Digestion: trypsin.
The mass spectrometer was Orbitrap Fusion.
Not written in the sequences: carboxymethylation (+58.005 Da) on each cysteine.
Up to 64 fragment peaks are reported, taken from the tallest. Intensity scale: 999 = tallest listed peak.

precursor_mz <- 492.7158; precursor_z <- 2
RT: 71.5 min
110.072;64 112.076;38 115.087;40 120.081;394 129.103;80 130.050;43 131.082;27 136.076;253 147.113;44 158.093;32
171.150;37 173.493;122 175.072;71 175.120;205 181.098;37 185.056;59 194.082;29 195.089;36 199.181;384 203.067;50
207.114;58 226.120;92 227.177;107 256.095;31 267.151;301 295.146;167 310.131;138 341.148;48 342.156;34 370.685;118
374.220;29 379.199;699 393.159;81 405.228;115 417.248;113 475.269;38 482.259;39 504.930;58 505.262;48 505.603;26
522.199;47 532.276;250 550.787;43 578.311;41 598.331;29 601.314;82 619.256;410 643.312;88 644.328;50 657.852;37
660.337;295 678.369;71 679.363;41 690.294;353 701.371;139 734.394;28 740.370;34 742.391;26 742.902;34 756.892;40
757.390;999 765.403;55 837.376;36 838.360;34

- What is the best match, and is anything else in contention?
  1. FFAPECGR, 99%

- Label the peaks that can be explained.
  619.256,y5
120.081,immonium F
690.294,y6
267.151,a2
175.120,y1
295.146,b2
310.131,y5²⁺
393.159,y3
522.199,y4
158.093,y1-NH3

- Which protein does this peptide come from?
  PDZ and LIM domain protein 5 (PDLIM5, Q96HC4), residues 474 to 481.